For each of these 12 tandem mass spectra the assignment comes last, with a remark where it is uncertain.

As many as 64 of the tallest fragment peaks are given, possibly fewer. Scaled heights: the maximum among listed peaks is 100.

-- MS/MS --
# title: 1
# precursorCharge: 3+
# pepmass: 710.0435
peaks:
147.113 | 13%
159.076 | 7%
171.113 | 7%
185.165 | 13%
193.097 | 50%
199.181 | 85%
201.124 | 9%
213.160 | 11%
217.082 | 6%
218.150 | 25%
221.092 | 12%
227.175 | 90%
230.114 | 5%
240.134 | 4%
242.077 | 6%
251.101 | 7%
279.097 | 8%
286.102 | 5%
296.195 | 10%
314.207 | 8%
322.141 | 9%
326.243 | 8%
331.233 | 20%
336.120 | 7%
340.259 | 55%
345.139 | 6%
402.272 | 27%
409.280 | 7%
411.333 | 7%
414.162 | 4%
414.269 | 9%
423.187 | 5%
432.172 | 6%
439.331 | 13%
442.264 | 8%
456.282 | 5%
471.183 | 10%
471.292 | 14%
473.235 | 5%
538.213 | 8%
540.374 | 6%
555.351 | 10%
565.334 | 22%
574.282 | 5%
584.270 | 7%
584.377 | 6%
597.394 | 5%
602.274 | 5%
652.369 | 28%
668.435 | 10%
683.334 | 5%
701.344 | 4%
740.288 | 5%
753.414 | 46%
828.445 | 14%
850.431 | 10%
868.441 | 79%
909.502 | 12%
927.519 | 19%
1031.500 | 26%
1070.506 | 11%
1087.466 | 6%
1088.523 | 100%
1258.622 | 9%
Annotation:
y1 147.113
y2 218.150
y3 331.233
y4 402.272
y5 565.334
y6 652.369
y7 753.414
y8 868.441
y9 1031.500
y10 1088.523
y12 1258.622
b2 227.175
b3 340.259
b4 439.331
b5 540.374
b6 597.394
b7 668.435
b10 927.519
y2-NH3 201.124
y3-NH3 314.207
y8-H2O 850.431
y10-H2O 1070.506
b10-H2O 909.502
a2 199.181
a4 411.333
TG internal 159.076
GI internal 171.113
LV-CO internal 185.165
GY-CO internal 193.097
LV internal 213.160
DT internal 217.082
GY internal 221.092
TGA internal 230.114
SY internal 251.101
YD internal 279.097
SYA internal 322.141
ILV internal 326.243
GYD internal 336.120
TGAN[Deamidated] internal 345.139
TSYA internal 423.187
ID: IILVTGAN[Deamidated]SGIGYDTSYALAK
Assignment confidence: 95%
Competing matches: -
Precursor mass error: -0.6 ppm | Explained intensity: 84% | Bond coverage: 18 of 20

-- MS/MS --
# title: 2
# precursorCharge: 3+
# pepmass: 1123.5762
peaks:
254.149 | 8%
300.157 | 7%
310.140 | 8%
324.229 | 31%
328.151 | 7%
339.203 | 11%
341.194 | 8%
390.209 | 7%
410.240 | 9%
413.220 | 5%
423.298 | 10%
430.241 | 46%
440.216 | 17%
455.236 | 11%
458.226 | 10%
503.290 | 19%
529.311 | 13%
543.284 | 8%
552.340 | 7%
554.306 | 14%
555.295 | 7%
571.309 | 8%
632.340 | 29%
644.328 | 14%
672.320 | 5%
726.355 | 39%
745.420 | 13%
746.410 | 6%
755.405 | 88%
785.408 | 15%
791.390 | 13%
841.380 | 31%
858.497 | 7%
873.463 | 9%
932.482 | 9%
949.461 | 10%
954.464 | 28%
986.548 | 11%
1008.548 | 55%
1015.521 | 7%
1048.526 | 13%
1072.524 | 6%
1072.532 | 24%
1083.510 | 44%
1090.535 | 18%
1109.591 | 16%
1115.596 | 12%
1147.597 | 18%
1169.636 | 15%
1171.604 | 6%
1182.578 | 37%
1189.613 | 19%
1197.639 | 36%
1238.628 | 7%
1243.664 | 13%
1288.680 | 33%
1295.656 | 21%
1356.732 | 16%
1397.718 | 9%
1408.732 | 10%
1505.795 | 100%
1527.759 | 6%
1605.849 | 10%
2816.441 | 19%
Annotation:
y3 390.209
y4 503.290
y5 632.340
y6 745.420
y7 858.497
y8 986.548
y9 1115.596
y10 1243.664
y11 1356.732
b3 300.157
b5 458.226
b6 571.309
b5-H2O 440.216
ID: GELSAIPWSEEGLSPETNIIQEQLIELNTR selected as M+2
Assignment confidence: 85%
Competing matches: -
Explained intensity: 14% | Bond coverage: 12 of 29

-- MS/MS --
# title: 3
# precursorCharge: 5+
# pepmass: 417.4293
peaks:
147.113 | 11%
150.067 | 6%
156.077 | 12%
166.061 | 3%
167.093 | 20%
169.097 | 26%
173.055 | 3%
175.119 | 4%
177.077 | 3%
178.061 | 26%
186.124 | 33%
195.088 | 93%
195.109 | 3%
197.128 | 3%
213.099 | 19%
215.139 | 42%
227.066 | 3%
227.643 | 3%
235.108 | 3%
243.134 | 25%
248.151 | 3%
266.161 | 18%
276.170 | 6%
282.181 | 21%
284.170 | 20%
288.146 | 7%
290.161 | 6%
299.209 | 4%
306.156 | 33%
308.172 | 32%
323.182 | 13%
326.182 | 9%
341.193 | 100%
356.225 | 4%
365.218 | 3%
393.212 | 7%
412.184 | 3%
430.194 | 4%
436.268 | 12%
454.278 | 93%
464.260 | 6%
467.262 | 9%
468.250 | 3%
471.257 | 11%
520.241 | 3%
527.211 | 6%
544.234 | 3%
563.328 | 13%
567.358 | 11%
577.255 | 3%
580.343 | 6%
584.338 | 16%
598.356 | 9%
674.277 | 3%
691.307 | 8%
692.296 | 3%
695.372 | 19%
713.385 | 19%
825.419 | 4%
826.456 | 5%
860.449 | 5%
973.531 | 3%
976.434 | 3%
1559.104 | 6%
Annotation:
y1 147.113
y2 284.170
y3 341.193
y4 454.278
y4 2+ 227.643
y5 567.358
b5 598.356
b6 2+ 356.225
b7 826.456
b8 973.531
b12 3+ 468.250
y2-H2O 266.161
y3-H2O 323.182
y4-H2O 436.268
b5-H2O 580.343
LKG internal 299.209
LGH internal 308.172
KEDG internal 430.194
DFKE internal 520.241
ID: [Carbamidomethyl]-IELKGIDFKEDGNILGHK
Assignment confidence: 55%
Competing matches: IELK[Carbamidomethyl]GIDFKEDGNILGHK 15%

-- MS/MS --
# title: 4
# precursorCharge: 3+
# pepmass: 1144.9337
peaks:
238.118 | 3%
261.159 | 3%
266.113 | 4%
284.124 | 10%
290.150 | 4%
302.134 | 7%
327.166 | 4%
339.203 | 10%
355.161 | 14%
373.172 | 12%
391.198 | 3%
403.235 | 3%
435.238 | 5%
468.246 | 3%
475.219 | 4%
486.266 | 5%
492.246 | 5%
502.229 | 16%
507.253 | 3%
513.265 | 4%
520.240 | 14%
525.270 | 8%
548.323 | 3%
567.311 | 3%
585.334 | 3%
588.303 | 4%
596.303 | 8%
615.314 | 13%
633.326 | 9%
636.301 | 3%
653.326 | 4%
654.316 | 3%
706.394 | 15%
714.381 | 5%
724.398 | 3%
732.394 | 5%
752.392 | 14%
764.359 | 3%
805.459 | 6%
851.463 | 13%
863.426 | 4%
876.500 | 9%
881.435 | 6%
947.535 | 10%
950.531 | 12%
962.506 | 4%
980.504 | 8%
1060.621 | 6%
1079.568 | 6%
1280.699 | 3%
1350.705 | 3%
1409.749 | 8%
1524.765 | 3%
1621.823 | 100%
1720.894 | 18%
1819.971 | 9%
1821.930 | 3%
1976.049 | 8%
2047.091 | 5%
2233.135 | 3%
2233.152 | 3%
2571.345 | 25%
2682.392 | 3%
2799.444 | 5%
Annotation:
y3 435.238
y4 548.323
y6 706.394
y7 805.459
y7 2+ 403.235
y8 876.500
y9 947.535
y10 1060.621
y12 1280.699
y13 1409.749
y14 1524.765
y15 1621.823
y16 1720.894
y17 1819.971
y19 1976.049
y20 2047.091
y22 2233.152
y25 2571.345
y26 2+ 1350.705
y27 2799.444
b3 302.134
b4 373.172
b5 520.240
b6 633.326
b7 732.394
y21-H2O 2+ 1079.568
y26-H2O 2682.392
b3-H2O 284.124
b4-H2O 355.161
b5-H2O 502.229
b6-H2O 615.314
b7-H2O 714.381
a5 492.246
FI internal 261.159
AAF internal 290.150
PIQ internal 339.203
TAAF internal 391.198
EPIQ internal 468.246
PIQGE internal 525.270
PIQGEA internal 596.303
ID: ETAAFIVEPIQGEAGVVVPDEGYLAAVSALC[Carbamidomethyl]KK selected as M+1
Assignment confidence: 99%
Competing matches: -
Explained intensity: 77% | Bond coverage: 22 of 32

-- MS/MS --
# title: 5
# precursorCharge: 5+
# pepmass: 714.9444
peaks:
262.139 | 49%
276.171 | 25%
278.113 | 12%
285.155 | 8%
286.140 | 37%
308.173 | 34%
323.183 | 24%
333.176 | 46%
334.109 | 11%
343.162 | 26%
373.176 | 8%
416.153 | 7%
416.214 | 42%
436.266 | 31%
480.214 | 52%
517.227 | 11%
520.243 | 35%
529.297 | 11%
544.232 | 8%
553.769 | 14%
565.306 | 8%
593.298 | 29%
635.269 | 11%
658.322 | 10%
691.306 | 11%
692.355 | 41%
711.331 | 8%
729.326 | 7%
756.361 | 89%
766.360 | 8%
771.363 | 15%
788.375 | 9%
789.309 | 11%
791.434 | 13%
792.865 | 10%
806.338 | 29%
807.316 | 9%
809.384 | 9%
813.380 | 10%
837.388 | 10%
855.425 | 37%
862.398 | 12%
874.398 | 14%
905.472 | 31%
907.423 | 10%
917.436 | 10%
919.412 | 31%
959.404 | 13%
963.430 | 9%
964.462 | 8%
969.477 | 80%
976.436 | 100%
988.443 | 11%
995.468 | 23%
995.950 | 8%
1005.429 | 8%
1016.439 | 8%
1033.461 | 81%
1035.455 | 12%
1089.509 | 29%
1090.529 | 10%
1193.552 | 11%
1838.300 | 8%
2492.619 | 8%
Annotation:
y2 262.139
y3 333.176
y4 480.214
y5 593.298
y6 756.361
y7 855.425
y8 969.477
y9 2+ 553.769
y10 1193.552
y13 2+ 792.865
y14 2+ 874.398
y16 2+ 995.468
y19 3+ 771.363
b3 343.162
b7 862.398
b8 919.412
b9 1033.461
b9 2+ 517.227
y4-CH4SO 416.214
y5-CH4SO 529.297
y7-CH4SO 791.434
y8-CH4SO 905.472
y9-NH3 1089.509
b9-NH3 1016.439
prec-H2O 5+ 711.331
FK internal 276.171
YN internal 278.113
GNI internal 285.155
LGH internal 308.173
GHK internal 323.183
M[Oxidation]AD internal 334.109
KED internal 373.176
LGHK internal 436.266
DFKE internal 520.243
ID: [Carbamidomethyl]-GIDFKEDGNILGHKLEYNYNSHNVYIM[Oxidation]ADK
Assignment confidence: 70%
Competing matches: -

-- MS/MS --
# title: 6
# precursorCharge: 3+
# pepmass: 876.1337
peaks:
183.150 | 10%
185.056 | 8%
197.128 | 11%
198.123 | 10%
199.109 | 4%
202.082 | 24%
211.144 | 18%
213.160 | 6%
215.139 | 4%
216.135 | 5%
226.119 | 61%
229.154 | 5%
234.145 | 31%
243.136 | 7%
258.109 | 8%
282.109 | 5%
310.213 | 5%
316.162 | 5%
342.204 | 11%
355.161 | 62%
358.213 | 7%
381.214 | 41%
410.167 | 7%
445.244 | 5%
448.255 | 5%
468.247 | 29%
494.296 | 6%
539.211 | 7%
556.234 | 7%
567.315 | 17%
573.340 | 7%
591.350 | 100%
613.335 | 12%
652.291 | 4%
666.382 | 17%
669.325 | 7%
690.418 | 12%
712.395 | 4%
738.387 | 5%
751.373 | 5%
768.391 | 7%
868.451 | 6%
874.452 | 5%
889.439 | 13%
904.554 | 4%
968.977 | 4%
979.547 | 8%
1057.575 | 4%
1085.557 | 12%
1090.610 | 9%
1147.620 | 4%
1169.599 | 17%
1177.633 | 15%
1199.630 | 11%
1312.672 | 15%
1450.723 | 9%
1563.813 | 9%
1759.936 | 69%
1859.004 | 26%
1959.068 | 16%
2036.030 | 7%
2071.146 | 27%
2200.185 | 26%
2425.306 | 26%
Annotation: none
ID: unknown

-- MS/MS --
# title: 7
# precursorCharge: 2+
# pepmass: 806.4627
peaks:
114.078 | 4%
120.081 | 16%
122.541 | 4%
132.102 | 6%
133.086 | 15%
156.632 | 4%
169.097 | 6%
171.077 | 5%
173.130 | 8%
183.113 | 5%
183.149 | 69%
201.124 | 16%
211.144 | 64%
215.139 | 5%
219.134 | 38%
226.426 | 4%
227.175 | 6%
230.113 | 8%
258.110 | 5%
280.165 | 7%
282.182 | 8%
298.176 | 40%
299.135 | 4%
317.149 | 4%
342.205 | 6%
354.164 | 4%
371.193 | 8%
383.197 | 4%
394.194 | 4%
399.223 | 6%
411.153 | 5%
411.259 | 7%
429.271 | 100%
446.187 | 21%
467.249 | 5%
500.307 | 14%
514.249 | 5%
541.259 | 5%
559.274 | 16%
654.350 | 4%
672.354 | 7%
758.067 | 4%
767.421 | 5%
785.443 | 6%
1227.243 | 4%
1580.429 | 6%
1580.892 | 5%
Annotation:
y1 132.102
y2 219.134
y4 429.271
y5 500.307
b3 317.149
b4 446.187
b5 559.274
b6 672.354
b7 785.443
y2-H2O 201.124
y4-H2O 411.259
b2-H2O 171.077
b3-H2O 299.135
b5-H2O 541.259
b6-H2O 654.350
b7-H2O 767.421
AP internal 169.097
PL-CO internal 183.149
PL internal 211.144
IL internal 227.175
TQ internal 230.113
QE internal 258.110
PLS-H2O internal 280.165
APL internal 282.182
PLS internal 298.176
LLD internal 342.205
QEI internal 371.193
LDVA internal 399.223
ID: STQEILLLDVAPLSL
Assignment confidence: 99%
Competing matches: -
Precursor mass error: -1.4 ppm | Explained intensity: 82% | Bond coverage: 9 of 14

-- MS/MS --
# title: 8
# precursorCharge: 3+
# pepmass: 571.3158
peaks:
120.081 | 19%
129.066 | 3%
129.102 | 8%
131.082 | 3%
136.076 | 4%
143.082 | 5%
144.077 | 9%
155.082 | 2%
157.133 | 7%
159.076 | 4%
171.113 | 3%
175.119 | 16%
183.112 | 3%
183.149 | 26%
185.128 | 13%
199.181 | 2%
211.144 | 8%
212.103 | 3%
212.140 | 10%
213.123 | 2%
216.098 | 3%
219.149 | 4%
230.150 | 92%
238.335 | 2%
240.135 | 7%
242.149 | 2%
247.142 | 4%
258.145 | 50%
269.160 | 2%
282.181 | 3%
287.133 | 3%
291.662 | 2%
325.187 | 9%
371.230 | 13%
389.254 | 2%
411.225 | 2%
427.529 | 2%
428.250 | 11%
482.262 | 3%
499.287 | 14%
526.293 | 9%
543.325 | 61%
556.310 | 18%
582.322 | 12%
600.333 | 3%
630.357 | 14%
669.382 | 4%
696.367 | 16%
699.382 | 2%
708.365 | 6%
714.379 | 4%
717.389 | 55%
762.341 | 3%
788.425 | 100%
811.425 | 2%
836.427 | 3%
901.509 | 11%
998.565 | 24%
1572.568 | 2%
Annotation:
y1 175.119
y3 389.254
y5 543.325
y6 630.357
y7 717.389
y8 788.425
y9 901.509
y10 998.565
b2 258.145
b3 371.230
b4 428.250
b5 499.287
b6 600.333
b7 714.379
b8 811.425
y5-NH3 526.293
y7-H2O 699.382
b2-H2O 240.135
b6-H2O 582.322
b7-H2O 696.367
a2 230.150
GA internal 129.066
AS-CO internal 131.082
PG internal 155.082
LA-CO internal 157.133
AS internal 159.076
LG internal 171.113
PL-CO internal 183.149
LA internal 185.128
PL internal 211.144
NP internal 212.103
TN internal 216.098
LGA internal 242.149
PLA internal 282.181
ATN internal 287.133
NPL internal 325.187
ID: [Carbamidomethyl]-SILGATNPLASSPGTIR
Assignment confidence: 70%
Competing matches: -

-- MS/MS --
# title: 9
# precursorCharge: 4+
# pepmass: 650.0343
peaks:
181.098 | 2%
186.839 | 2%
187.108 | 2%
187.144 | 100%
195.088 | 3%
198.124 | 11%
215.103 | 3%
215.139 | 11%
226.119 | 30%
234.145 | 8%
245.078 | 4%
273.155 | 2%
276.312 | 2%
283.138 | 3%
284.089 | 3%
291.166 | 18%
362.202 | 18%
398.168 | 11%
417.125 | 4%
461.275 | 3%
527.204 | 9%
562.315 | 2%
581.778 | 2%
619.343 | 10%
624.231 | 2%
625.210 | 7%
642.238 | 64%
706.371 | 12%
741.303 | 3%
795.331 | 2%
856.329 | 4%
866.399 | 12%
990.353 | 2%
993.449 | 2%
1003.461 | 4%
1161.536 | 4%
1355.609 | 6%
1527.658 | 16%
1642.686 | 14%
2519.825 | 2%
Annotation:
y2 234.145
y3 291.166
y4 362.202
y5 461.275
y6 562.315
y7 619.343
y8 706.371
y9 866.399
y10 1003.461
y12 1161.536
y14 1355.609
y16 1527.658
y17 1642.686
b2 215.139
y3-H2O 273.155
a2 187.144
DV-CO internal 187.108
GH internal 195.088
PQ-CO internal 198.124
DV internal 215.103
PQ internal 226.119
DE internal 245.078
PQG internal 283.138
PQGD internal 398.168
GDED internal 417.125
PQGDED internal 642.238
ID: TIPQGDEDVDGN[Deamidated]GHGTHC[Carbamidomethyl]SGTVAGSK
Assignment confidence: 90%
Competing matches: -
Precursor mass error: -0.6 ppm | Explained intensity: 90% | Bond coverage: 14 of 25

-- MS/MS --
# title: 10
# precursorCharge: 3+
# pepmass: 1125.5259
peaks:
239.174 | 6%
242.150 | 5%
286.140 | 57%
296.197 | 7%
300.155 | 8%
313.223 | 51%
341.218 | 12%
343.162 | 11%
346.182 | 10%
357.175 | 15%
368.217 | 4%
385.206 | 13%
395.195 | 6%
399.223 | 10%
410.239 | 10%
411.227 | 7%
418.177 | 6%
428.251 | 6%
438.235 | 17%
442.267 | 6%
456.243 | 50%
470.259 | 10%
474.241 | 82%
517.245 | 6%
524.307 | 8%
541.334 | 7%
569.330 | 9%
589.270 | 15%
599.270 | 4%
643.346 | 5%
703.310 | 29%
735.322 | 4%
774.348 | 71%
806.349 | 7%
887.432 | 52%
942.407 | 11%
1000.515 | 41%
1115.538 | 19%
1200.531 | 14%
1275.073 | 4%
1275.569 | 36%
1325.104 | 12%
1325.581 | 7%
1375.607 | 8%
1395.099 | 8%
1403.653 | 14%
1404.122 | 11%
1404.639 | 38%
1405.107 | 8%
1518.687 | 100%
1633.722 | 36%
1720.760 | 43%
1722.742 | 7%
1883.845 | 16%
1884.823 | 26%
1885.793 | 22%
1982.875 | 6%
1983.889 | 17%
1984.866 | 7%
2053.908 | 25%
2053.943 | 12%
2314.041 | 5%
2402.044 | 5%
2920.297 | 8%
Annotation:
y3 346.182
y4 474.241
y5 589.270
y6 703.310
y7 774.348
y8 887.432
y9 1000.515
y10 1115.538
y11 1275.569
y12 1403.653
y13 1518.687
y14 1633.722
y15 1720.760
y16 1883.845
y16 2+ 942.407
y17 1982.875
y18 2053.908
y21 2+ 1200.531
b4 341.218
b5 456.243
b6 569.330
y25-NH3 2+ 1395.099
b5-H2O 438.235
a4 313.223
a5 428.251
a6 541.334
GID internal 286.140
VGID internal 385.206
GIDL internal 399.223
SC[Carbamidomethyl]VA internal 418.177
KC[Carbamidomethyl]DI internal 517.245
ID: AVGIDLGTTFSC[Carbamidomethyl]VAVYSN[Deamidated]DKC[Carbamidomethyl]DIIANDQGNR
Assignment confidence: 98%
Competing matches: -
Precursor mass error: +0.1 ppm | Explained intensity: 73% | Bond coverage: 20 of 30

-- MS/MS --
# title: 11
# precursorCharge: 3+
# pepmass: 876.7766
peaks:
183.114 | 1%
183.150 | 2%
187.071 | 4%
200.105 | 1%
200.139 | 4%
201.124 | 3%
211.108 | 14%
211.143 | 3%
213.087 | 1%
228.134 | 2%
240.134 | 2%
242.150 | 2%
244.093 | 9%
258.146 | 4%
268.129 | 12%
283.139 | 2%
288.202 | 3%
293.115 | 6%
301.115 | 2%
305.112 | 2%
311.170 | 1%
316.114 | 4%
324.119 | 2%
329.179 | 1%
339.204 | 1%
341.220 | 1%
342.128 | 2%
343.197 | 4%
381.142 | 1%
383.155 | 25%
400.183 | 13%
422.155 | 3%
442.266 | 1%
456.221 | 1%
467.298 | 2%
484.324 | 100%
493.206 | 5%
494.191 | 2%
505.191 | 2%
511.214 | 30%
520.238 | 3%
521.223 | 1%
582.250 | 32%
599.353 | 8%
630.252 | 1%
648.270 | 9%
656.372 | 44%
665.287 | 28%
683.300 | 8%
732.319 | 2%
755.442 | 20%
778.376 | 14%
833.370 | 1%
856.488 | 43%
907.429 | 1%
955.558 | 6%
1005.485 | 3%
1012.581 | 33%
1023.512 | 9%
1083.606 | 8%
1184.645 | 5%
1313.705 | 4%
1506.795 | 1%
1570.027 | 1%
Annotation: none
ID: unassigned

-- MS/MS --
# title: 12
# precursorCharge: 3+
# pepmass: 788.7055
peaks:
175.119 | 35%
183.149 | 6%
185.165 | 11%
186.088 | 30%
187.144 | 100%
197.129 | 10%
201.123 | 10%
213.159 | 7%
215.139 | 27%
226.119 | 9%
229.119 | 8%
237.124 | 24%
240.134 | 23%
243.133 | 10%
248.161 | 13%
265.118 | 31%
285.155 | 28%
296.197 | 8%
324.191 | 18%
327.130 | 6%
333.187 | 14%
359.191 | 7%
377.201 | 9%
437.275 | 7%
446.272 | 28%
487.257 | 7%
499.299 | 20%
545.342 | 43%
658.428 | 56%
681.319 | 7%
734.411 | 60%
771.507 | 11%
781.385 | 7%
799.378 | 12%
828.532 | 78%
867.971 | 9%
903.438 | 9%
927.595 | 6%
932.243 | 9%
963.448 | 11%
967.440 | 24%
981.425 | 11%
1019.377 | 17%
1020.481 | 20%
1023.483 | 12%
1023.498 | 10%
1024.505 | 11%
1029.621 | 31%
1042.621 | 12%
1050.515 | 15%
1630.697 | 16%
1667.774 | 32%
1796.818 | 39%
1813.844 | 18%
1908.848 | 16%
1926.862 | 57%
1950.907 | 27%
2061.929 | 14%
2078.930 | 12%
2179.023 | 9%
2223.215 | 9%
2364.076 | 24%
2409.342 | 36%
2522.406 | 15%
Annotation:
y2 248.161
y3 377.201
y6 734.411
y16 1813.844
y17 1950.907
y19 2179.023
b2 186.088
b3 285.155
b9 1019.377
b15 1630.697
y3-H2O 359.191
y16-NH3 1796.818
y17-NH3 2+ 967.440
y18-H2O 2061.929
NDP internal 327.130
PFIE internal 487.257
ID: NAVEHSDVEIVAVNDPFIETK plus a calcium ion in place of two protons (+37.947 Da), site not determined
Assignment confidence: 40%
Competing matches: -

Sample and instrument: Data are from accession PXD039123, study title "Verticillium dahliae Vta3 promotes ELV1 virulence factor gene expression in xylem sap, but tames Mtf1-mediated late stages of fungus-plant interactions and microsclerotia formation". The sample derives from Verticillium dahliae JR2. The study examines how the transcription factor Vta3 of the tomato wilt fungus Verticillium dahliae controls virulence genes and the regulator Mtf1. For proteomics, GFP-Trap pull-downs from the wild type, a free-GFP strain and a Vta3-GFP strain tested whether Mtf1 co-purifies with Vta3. For digestion, trypsin was used. Acquisition was done on Q Exactive HF. Charge deconvolution was applied to those fragments whose charge was readable.